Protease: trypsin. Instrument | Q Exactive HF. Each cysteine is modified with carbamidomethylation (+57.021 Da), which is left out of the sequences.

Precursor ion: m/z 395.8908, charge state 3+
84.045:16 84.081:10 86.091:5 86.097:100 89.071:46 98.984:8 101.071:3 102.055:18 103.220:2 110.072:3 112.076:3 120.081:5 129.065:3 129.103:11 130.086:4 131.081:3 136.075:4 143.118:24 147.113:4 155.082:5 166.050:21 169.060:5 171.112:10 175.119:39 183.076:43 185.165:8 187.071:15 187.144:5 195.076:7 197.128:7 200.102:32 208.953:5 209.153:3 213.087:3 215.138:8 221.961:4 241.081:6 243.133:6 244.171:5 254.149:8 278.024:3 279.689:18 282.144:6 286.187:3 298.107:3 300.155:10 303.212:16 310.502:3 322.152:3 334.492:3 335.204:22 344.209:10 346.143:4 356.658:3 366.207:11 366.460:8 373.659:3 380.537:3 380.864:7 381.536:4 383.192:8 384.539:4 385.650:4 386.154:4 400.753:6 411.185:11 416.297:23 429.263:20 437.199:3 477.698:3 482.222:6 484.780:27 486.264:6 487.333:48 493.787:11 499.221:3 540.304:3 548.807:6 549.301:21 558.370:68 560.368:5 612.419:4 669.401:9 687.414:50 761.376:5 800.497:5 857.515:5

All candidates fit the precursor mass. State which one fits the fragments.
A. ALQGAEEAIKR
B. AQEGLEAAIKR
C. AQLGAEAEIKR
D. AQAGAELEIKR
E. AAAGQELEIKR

AQEGLEAAIKR, candidate B. Counting the matched b and y ions gives 5 for A, 15 for B, 5 for C, 5 for D and 3 for E.

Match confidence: 0.99
Peak annotations:
m/z 84.045: imm(E-18)
m/z 84.081: imm(K-17)
m/z 86.097: imm(L/I)
m/z 101.071: imm(Q)
m/z 102.055: imm(E)
m/z 143.118: int. GL-28
m/z 169.060: int. EG-18
m/z 171.112: int. GL
m/z 175.119: y1
m/z 183.076: b2-17
m/z 187.071: int. EG
m/z 200.102: b2
m/z 215.138: int. LE-28
m/z 243.133: int. LE
m/z 244.171: y4^2
m/z 279.689: y5^2
m/z 282.144: int. EGL-18
m/z 286.187: y2-17
m/z 300.155: int. EGL
m/z 303.212: y2
m/z 335.204: y6-18^2
m/z 344.209: y6^2
m/z 400.753: y7^2
m/z 416.297: y3
m/z 429.263: y8^2
m/z 482.222: b5-17
m/z 484.780: y9-18^2
m/z 487.333: y4
m/z 493.787: y9^2
m/z 548.807: y10-18^2
m/z 549.301: y10-17^2
m/z 558.370: y5
m/z 669.401: y6-18
m/z 687.414: y6
m/z 800.497: y7
m/z 857.515: y8